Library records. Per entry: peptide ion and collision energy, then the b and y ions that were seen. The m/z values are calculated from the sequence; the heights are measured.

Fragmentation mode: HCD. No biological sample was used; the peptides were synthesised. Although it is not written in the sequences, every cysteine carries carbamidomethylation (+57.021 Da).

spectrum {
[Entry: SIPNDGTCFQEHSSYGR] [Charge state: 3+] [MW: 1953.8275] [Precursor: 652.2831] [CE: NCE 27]
mz | RelativeIntensity | ion
175.1190 | 85 | y1
201.1234 | 150 | b2
569.2678 | 116 | y5
635.7671 | 113 | y10^2+
706.3267 | 74 | y6
714.8017 | 298 | y12^2+
772.3151 | 377 | y13^2+
829.3366 | 333 | y14^2+
835.3693 | 112 | y7
877.8630 | 999 | y15^2+
1110.4963 | 70 | y9
}

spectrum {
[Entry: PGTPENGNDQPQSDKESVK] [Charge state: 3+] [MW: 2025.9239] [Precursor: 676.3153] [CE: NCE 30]
mz | RelativeIntensity | ion
147.1128 | 136 | y1
155.0815 | 337 | b2
246.1812 | 26 | y2
256.1292 | 625 | b3
295.6790 | 41 | y5^2+
333.2133 | 70 | y3
353.1925 | 14 | y6^2+
396.7085 | 25 | y7^2+
460.7378 | 15 | y8^2+
462.2558 | 55 | y4
482.2245 | 130 | b5
509.2642 | 660 | y9^2+
573.2935 | 49 | y10^2+
590.3508 | 68 | y5
596.2675 | 79 | b6
630.8069 | 33 | y11^2+
653.2889 | 19 | b7
687.8284 | 28 | y12^2+
705.3777 | 51 | y6
716.3392 | 113 | y13^2+
767.3318 | 37 | b8
773.3606 | 157 | y14^2+
792.4098 | 219 | y7
837.8819 | 62 | y15^2+
882.3588 | 180 | b9
886.4083 | 999 | y16^2+
920.4683 | 103 | y8
936.9321 | 90 | y17^2+
965.4429 | 158 | y18^2+
1010.4174 | 139 | b10
1017.5211 | 528 | y9
1145.5797 | 33 | y10
}

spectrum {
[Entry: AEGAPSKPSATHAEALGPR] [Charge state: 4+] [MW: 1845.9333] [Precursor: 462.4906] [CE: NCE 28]
mz | RelativeIntensity | ion
175.1190 | 31 | y1
201.0870 | 276 | b2
258.1085 | 110 | b3
329.1456 | 23 | b4
329.1932 | 84 | y3
402.8790 | 103 | y12^3+
413.2087 | 26 | b9^2+
425.7301 | 108 | y8^2+
445.5774 | 27 | y13^3+
506.9390 | 999 | y15^3+
511.7725 | 33 | y10^2+
513.3143 | 102 | y5
549.6251 | 861 | y17^3+
555.2885 | 92 | y11^2+
592.6393 | 298 | y18^3+
603.2991 | 48 | b13^2+
603.8149 | 633 | y12^2+
642.3569 | 174 | y6
711.3784 | 111 | y14^2+
713.3940 | 175 | y7
759.9048 | 164 | y15^2+
}

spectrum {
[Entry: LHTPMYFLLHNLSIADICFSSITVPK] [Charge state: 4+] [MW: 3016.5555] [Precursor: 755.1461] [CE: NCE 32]
mz | RelativeIntensity | ion
147.1128 | 116 | y1
244.1656 | 999 | y2
251.1503 | 867 | b2
343.2340 | 104 | y3
352.1979 | 655 | b3
366.2185 | 6 | y7^2+
439.7527 | 16 | y8^2+
444.2816 | 115 | y4
502.2571 | 15 | b8^2+
519.7681 | 53 | y9^2+
523.2745 | 14 | b13^3+
557.3657 | 66 | y5
560.9692 | 6 | b14^3+
580.2912 | 19 | b5
622.9905 | 6 | b16^3+
627.3286 | 21 | b10^2+
644.3978 | 162 | y6
684.3501 | 78 | b11^2+
731.4298 | 366 | y7
740.8921 | 101 | b12^2+
743.3545 | 25 | b6
769.4001 | 7 | y14^2+
784.4081 | 195 | b13^2+
840.9501 | 97 | b14^2+
876.4687 | 83 | b15^2+
878.4982 | 360 | y8
890.4229 | 30 | b7
925.4730 | 272 | b24^3+
933.9822 | 396 | b16^2+
990.5242 | 80 | b17^2+
1003.5070 | 38 | b8
1038.5288 | 182 | y9
1070.5396 | 32 | b18^2+
1116.5911 | 25 | b9
1144.0737 | 8 | b19^2+
1151.6129 | 10 | y10
1253.6499 | 15 | b10
1266.6399 | 8 | y11
1287.6478 | 9 | b22^2+
1367.6929 | 9 | b11
1480.7770 | 7 | b12
}

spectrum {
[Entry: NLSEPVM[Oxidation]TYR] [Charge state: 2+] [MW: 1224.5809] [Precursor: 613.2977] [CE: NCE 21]
mz | RelativeIntensity | ion
175.1190 | 16 | y1
228.1343 | 725 | b2
315.1663 | 103 | b3
338.1823 | 17 | y2
391.6969 | 103 | y6^2+
439.2299 | 32 | y3
444.2089 | 181 | b4
456.2182 | 22 | y7^2+
499.7342 | 82 | y8^2+
541.2617 | 3 | b5
556.2762 | 70 | y9^2+
586.2654 | 27 | y4
640.3301 | 10 | b6
685.3338 | 20 | y5
782.3865 | 842 | y6
787.3655 | 12 | b7
888.4131 | 4 | b8
911.4291 | 248 | y7
998.4612 | 999 | y8
}

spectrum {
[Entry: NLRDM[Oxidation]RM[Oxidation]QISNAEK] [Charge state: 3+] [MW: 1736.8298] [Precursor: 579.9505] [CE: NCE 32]
mz | RelativeIntensity | ion
147.1128 | 794 | y1
276.1554 | 148 | y2
347.1925 | 92 | y3
384.2354 | 80 | b3
499.2623 | 999 | b4
548.2675 | 104 | y5
620.2947 | 512 | y10^2+
661.3515 | 80 | y6
696.3295 | 384 | b11^2+
731.8481 | 437 | b12^2+
755.8587 | 167 | y12^2+
796.3694 | 503 | b13^2+
}

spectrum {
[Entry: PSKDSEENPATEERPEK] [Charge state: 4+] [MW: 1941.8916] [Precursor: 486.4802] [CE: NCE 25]
mz | RelativeIntensity | ion
147.1128 | 47 | y1
157.0972 | 9 | b3^2+
185.0921 | 14 | b2
214.6106 | 10 | b4^2+
265.1583 | 14 | y4^2+
322.6479 | 28 | b6^2+
329.6796 | 109 | y5^2+
352.8488 | 330 | y9^3+
387.1692 | 118 | b7^2+
390.8632 | 33 | y10^3+
428.2140 | 24 | b4
444.1907 | 312 | b8^2+
444.7247 | 63 | y7^2+
480.2433 | 139 | y8^2+
492.7171 | 45 | b9^2+
515.2460 | 12 | b5
524.2375 | 16 | b14^3+
528.2357 | 51 | b10^2+
528.7697 | 999 | y9^2+
585.7911 | 184 | y10^2+
586.9429 | 24 | y15^3+
599.6026 | 31 | b16^3+
615.9536 | 217 | y16^3+
644.2886 | 41 | b6
650.3124 | 84 | y11^2+
658.3519 | 22 | y5
707.8021 | 13 | b13^2+
758.3497 | 22 | y13^2+
773.3312 | 89 | b7
787.3945 | 26 | y6
815.8632 | 20 | y14^2+
887.3741 | 75 | b8
888.4421 | 90 | y7
}

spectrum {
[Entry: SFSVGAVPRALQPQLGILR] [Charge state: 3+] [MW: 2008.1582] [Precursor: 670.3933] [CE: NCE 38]
mz | RelativeIntensity | ion
175.1190 | 375 | y1
235.1077 | 348 | b2
288.2030 | 49 | y2
322.1397 | 133 | b3
458.3085 | 78 | y4
571.3926 | 45 | y5
681.4224 | 267 | y12^2+
730.9567 | 119 | y13^2+
766.4752 | 167 | y14^2+
794.9859 | 999 | y15^2+
796.5040 | 318 | y7
844.5201 | 250 | y16^2+
888.0361 | 574 | y17^2+
1108.6837 | 53 | y10
}

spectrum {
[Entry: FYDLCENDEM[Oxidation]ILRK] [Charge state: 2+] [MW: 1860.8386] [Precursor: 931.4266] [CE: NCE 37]
mz | RelativeIntensity | ion
147.1128 | 31 | y1
303.2139 | 145 | y2
311.1390 | 300 | b2
416.2980 | 142 | y3
426.1660 | 999 | b3
529.3820 | 88 | y4
539.2500 | 25 | b4
662.3052 | 34 | y10^2+
676.4174 | 54 | y5
805.4600 | 92 | y6
920.4870 | 41 | y7
1034.5299 | 118 | y8
1163.5725 | 83 | y9
1323.6031 | 117 | y10
1551.7141 | 29 | y12
}

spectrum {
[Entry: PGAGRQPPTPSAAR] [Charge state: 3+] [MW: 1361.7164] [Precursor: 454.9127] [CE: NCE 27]
mz | RelativeIntensity | ion
155.0815 | 151 | b2
175.1190 | 96 | y1
226.1186 | 79 | b3
251.1426 | 176 | y5^2+
284.1535 | 90 | b6^2+
332.6799 | 197 | b7^2+
381.2063 | 67 | b8^2+
398.7192 | 62 | y8^2+
404.2252 | 67 | y4
431.7301 | 293 | b9^2+
480.2565 | 250 | b10^2+
501.2780 | 511 | y5
559.2911 | 82 | b12^2+
567.2997 | 123 | b6
569.3098 | 130 | y11^2+
604.8284 | 196 | y12^2+
633.3391 | 999 | y13^2+
699.3784 | 82 | y7
862.4530 | 74 | b9
}

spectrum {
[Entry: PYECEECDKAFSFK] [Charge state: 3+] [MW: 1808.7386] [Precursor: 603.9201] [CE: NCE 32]
mz | RelativeIntensity | ion
147.1128 | 613 | y1
261.1234 | 600 | b2
294.1812 | 449 | y2
364.2105 | 78 | y6^2+
381.2133 | 530 | y3
390.1660 | 331 | b3
421.7240 | 35 | y7^2+
501.7393 | 172 | y8^2+
528.2817 | 350 | y4
550.1966 | 198 | b4
566.2606 | 154 | y9^2+
599.3188 | 628 | y5
630.7819 | 126 | y10^2+
641.7394 | 93 | b10^2+
679.2392 | 201 | b5
710.7972 | 939 | y11^2+
715.2736 | 56 | b11^2+
727.4138 | 324 | y6
758.7896 | 34 | b12^2+
775.3185 | 780 | y12^2+
808.2818 | 143 | b6
842.4407 | 290 | y7
856.8502 | 999 | y13^2+
968.3124 | 30 | b7
1002.4713 | 365 | y8
1083.3394 | 148 | b8
1131.5139 | 340 | y9
1211.4343 | 20 | b9
1260.5565 | 220 | y10
1420.5872 | 172 | y11
}

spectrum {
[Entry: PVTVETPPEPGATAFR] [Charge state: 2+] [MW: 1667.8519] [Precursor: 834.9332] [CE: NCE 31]
mz | RelativeIntensity | ion
175.1190 | 86 | y1
197.1284 | 210 | b2
298.1761 | 314 | b3
397.2445 | 132 | b4
473.2431 | 30 | y9^2+
521.7695 | 299 | y10^2+
526.2871 | 223 | b5
627.3348 | 162 | b6
719.3835 | 210 | y7
848.4261 | 35 | y8
945.4789 | 206 | y9
1042.5316 | 999 | y10
1143.5793 | 305 | y11
1272.6219 | 238 | y12
1371.6903 | 107 | y13
1472.7380 | 122 | y14
}

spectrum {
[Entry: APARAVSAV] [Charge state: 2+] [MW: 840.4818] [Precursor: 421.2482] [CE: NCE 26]
mz | RelativeIntensity | ion
118.0863 | 520 | y1
169.0972 | 66 | b2
189.1234 | 297 | y2
240.1343 | 14 | b3
276.1554 | 90 | y3
283.6741 | 46 | b6^2+
327.1901 | 249 | b7^2+
362.7086 | 128 | b8^2+
375.2238 | 7 | y4
385.7296 | 518 | y8^2+
396.2354 | 40 | b4
467.2725 | 47 | b5
566.3409 | 381 | b6
602.3621 | 36 | y6
653.3729 | 696 | b7
673.3992 | 304 | y7
724.4100 | 999 | b8
770.4519 | 151 | y8
}

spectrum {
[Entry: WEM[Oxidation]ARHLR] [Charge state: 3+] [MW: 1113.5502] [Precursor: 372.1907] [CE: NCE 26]
mz | RelativeIntensity | ion
175.1190 | 96 | y1
213.1346 | 2 | y3^2+
288.2030 | 27 | y2
291.1852 | 8 | y4^2+
316.1292 | 9 | b2
326.7037 | 46 | y5^2+
400.2214 | 182 | y6^2+
425.2619 | 48 | y3
464.7427 | 999 | y7^2+
}